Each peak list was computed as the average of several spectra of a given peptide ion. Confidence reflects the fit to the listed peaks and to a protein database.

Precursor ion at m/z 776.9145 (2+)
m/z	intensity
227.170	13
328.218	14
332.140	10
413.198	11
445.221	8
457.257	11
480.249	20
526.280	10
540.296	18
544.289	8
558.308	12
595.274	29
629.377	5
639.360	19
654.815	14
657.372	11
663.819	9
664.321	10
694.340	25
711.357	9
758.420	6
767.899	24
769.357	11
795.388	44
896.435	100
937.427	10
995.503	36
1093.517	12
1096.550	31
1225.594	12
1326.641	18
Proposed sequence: ILTETVTTVDFSAR
Match probability: 99%
Calculated mass: 1551.8144 Da | Share of listed intensity explained: 89% | Bond coverage: 9 of 13
Ions assigned: 227.170 -> b_2, 328.218 -> b_3, 332.140 -> int TET, 445.221 -> int LTET, 457.257 -> b_4, 480.249 -> y_4, 540.296 -> b_5-H2O, 558.308 -> b_5, 595.274 -> y_5, 629.377 -> a_6, 639.360 -> b_6-H2O, 654.815 -> y_12-H2O 2+, 657.372 -> b_6, 663.819 -> y_12 2+, 664.321 -> y_12 2+ isotope, 694.340 -> y_6, 711.357 -> y_13-H2O 2+, 758.420 -> b_7, 767.899 -> precursor-H2O 2+, 795.388 -> y_7, 896.435 -> y_8, 995.503 -> y_9, 1096.550 -> y_10, 1225.594 -> y_11, 1326.641 -> y_12

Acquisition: Source organism: Zea mays. The peptide ions were fragmented by CID.